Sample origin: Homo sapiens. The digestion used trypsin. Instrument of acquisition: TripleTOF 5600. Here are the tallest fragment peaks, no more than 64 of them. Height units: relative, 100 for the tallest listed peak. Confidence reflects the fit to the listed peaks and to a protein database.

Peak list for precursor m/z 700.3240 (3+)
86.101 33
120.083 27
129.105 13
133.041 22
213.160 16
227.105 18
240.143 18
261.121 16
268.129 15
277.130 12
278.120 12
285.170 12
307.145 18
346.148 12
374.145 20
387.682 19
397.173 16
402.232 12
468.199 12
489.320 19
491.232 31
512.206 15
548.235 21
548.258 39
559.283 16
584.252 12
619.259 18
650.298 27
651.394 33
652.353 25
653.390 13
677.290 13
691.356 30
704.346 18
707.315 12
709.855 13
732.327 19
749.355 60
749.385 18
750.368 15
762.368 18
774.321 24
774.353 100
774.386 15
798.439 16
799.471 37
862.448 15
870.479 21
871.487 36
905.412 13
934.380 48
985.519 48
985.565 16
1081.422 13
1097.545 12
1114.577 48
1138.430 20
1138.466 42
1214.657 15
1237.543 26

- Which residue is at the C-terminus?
  K (lysine).

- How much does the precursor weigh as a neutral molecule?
  It is 2097.950 Da, since (m/z − 1.00728) × 3 gives that value.

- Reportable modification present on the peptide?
  Yes. Modification(s): carbamidomethylation on C3, carbamidomethylation on C11 and carbamidomethylation on C17.

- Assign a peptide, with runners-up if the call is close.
  VIC(+57.02)VNYLVGFC(+57.02)PEGPSC(+57.02)K
Probability: 90%

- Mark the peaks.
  [(120.083, "imm F"), (213.160, "b2"), (307.145, "y2"), (387.682, "y7^2"), (491.232, "y4"), (548.258, "y5"), (619.259, "y11^2"), (677.290, "y6"), (732.327, "b6-17"), (749.355, "b6"), (774.353, "y7"), (862.448, "b7"), (934.380, "y8"), (1138.466, "y10"), (1237.543, "y11")]